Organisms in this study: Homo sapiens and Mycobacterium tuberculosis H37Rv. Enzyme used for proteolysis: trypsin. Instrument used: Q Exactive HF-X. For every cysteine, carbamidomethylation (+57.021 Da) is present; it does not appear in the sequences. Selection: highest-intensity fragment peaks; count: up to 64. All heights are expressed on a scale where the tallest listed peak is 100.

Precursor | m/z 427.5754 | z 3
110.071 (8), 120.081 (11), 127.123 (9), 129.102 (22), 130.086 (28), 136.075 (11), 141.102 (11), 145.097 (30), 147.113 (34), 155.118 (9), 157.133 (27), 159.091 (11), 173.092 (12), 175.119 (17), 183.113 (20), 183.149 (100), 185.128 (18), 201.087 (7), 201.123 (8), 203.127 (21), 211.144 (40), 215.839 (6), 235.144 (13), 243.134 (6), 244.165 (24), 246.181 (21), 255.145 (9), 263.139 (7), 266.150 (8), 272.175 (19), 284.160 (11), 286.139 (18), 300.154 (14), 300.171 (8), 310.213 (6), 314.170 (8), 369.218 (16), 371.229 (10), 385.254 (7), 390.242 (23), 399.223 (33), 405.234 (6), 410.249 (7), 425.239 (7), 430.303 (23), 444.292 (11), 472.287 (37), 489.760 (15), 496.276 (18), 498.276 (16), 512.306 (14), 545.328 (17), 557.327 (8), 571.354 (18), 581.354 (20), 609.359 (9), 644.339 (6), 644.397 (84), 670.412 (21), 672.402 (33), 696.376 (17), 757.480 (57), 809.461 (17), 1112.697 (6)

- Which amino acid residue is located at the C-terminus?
  Arginine, written R.

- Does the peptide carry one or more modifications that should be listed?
  The answer is no.

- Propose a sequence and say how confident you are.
  #1 TAIWIDHGVIR [almost certain, 99%]

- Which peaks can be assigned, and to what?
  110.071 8 imm. H
120.081 11 ?
127.123 9 ?
129.102 22 ?
130.086 28 ?
136.075 11 ?
141.102 11 ?
145.097 30 a_2
147.113 34 ?
155.118 9 ?
157.133 27 ?
159.091 11 imm. W
173.092 12 b_2
175.119 17 y_1
183.113 20 ?
183.149 100 ?
185.128 18 ?
201.087 7 ?
201.123 8 ?
203.127 21 ?
211.144 40 ?
215.839 6 ?
235.144 13 ?
243.134 6 ?
244.165 24 ?
246.181 21 ?
255.145 9 ?
263.139 7 ?
266.150 8 ?
272.175 19 ?
284.160 11 ?
286.139 18 ?
300.154 14 ?
300.171 8 ?
310.213 6 ?
314.170 8 ?
369.218 16 ?
371.229 10 ?
385.254 7 ?
390.242 23 ?
399.223 33 ?
405.234 6 y_7^2
410.249 7 ?
425.239 7 ?
430.303 23 ?
444.292 11 y_4
472.287 37 ?
489.760 15 y_8-NH3^2
496.276 18 ?
498.276 16 y_8^2
512.306 14 ?
545.328 17 ?
557.327 8 ?
571.354 18 ?
581.354 20 y_5
609.359 9 ?
644.339 6 ?
644.397 84 ?
670.412 21 ?
672.402 33 ?
696.376 17 y_6
757.480 57 ?
809.461 17 y_7
1112.697 6 ?

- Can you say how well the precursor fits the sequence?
  We calculate m/z 427.5752, so the error is +0.5 ppm.

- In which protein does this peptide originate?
  Probable O-antigen/lipopolysaccharide transport ATP-binding protein ABC transporter RfbE (rfbE, P72047, Mycobacterium tuberculosis), residues 226 to 236.